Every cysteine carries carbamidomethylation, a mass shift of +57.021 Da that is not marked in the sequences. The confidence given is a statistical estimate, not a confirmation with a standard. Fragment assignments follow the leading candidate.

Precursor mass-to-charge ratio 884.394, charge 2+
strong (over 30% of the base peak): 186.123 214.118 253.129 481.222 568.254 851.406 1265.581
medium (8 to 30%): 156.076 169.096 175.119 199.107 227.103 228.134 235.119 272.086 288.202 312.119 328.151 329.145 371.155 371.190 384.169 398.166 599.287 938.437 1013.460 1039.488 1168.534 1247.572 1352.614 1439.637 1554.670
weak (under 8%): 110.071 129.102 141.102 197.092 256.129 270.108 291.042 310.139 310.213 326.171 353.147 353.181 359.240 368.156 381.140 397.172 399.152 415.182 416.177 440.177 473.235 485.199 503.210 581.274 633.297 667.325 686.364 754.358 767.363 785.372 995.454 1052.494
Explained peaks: imm(H) = 110.07 | y1 = 156.08 | a2 = 186.12 | b2-NH3 = 197.09 | int. PE-CO = 199.11 | b2 = 214.12 | int. PE = 227.10 | y2-H2O = 235.12 | y2 = 253.13 | int. PET-H2O = 310.14 | b3-NH3 = 312.12 | int. PET = 328.15 | b3 = 329.15 | int. SPSV = 371.19 | y3 = 384.17 | b4-H2O = 398.17 | b4-NH3 = 399.15 | int. SPET = 415.18 | b4 = 416.18 | y4 = 481.22 | b5-H2O = 485.20 | b5 = 503.21 | y5 = 568.25 | int. PSVSPM = 599.29 | y12²⁺ = 633.30 | y6 = 667.33 | y7 = 754.36 | y8 = 851.41 | y9 = 938.44 | y10 = 1039.49 | y11 = 1168.53 | y12-H2O = 1247.57 | y12 = 1265.58 | y13 = 1352.61 | y14 = 1439.64 | y15 = 1554.67
Proposed peptide: NVDSSPETSPSVSPMPH 99%
Mods: none
Chemical formula: C73H114N20O29S
Calculated monoisotopic mass: 1766.7781 Da
Share of listed intensity explained: 79%
Backbone bonds with an ion: 15 of 16
Precursor neutral mass: 1766.773 Da
Residues whose order the peaks leave open: N1-V2

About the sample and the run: Taxonomy: Homo sapiens. Experimental condition: clinical group: histologically normal; time: adult; material: frontal cortex; extract: basic reversed-phase peptide fractionation; method: basic reversed-phase fractionation, LTQ Orbitrap Elite; fraction: 18. Acquired with HCD fragmentation.